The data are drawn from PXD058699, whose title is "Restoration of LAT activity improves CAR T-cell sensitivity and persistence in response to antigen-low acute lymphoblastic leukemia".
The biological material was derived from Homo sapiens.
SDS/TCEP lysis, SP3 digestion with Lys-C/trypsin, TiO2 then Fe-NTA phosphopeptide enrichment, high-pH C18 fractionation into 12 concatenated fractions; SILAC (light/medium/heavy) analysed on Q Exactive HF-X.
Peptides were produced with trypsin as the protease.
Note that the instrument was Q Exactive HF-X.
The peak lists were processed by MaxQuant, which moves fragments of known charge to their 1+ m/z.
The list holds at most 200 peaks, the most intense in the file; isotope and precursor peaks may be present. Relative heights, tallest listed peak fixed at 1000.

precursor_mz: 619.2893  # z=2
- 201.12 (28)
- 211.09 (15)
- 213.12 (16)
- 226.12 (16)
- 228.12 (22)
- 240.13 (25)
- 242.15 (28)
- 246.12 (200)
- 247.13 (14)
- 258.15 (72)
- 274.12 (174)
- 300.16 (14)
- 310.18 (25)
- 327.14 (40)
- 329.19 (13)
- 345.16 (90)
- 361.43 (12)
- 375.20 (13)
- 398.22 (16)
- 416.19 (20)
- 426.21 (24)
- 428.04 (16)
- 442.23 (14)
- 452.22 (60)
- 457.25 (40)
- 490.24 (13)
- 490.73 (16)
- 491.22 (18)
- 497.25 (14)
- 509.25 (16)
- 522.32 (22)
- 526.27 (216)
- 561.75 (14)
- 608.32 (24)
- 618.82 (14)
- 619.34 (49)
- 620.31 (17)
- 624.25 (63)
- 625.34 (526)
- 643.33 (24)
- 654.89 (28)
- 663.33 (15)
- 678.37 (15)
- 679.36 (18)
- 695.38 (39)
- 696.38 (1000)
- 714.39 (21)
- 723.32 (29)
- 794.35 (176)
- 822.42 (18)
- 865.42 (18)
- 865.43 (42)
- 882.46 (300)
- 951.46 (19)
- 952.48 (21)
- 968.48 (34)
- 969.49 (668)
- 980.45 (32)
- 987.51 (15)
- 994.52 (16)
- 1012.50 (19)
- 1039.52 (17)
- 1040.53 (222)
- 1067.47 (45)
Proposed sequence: VASWAVS[Phospho]FER[Label:13C(6)] (high)
Chemical formula: C47[13C]6H79N14O18P
Precursor error: +0.4 ppm
Share of listed intensity explained: 82%
Cleavages seen: 7 of 9
Source protein: Regulator of G-protein signaling 12 (RGS12, O14924)
Position in protein: 709-718
Species: Homo sapiens
Fragment assignments: [(310.18, "y2 +ER[Label:13C(6)]"), (457.25, "y3 +F"), (624.25, "y4 +S[Phospho]"), (723.32, "y5 +V"), (794.35, "y6 +A"), (980.45, "y7 +W"), (490.73, "y7^2"), (1067.47, "y8 +S"), (258.15, "b3 +VAS"), (526.27, "y4-98"), (625.34, "y5-98"), (696.38, "y6-98"), (882.46, "y7-98"), (969.49, "y8-98"), (1040.53, "y9-98"), (240.13, "b3-18"), (426.21, "b4-18"), (497.25, "b5-18"), (246.12, "int. SW-28"), (274.12, "int. SW"), (327.14, "int. ASW-18"), (345.16, "int. ASW"), (247.13, "int. SW-28+i")]